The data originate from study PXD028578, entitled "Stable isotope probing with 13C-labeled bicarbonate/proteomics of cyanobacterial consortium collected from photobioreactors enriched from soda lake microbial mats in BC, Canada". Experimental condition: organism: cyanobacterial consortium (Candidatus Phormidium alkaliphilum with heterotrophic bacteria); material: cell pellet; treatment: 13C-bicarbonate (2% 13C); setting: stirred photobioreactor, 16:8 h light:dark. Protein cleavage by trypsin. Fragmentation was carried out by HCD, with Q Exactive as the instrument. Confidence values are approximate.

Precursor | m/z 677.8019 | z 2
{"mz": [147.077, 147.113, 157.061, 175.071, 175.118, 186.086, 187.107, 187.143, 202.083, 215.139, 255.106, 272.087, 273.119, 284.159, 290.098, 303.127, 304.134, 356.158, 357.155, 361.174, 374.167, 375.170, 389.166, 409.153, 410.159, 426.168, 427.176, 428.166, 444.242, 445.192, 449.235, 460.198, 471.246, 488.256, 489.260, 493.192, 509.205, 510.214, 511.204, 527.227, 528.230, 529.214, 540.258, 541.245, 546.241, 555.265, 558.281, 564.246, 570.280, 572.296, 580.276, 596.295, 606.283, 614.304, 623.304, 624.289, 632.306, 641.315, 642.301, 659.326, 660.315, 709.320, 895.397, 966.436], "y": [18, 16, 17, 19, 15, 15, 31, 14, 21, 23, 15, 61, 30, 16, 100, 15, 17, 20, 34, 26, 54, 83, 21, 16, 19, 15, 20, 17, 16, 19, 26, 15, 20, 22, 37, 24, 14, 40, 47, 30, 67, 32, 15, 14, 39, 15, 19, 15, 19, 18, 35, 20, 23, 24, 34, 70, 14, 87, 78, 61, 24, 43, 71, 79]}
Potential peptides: {"SSDVAWEMSSQK": 0.99}
Modified residues: none
Molecular formula: C56H87N15O22S
Theoretical neutral mass: 1353.5871 Da
Precursor mass error: +1.6 ppm
Explained intensity: 27%
Precursor neutral mass: 1353.589 Da
Peak assignments:
147.077	a2
147.113	y1
157.061	b2-H2O
175.071	b2
272.087	b3-H2O
290.098	b3
303.127	internal SSQ
361.174	a4
389.166	b4
449.235	y4
580.276	y5
709.320	y6
895.397	y7
966.436	y8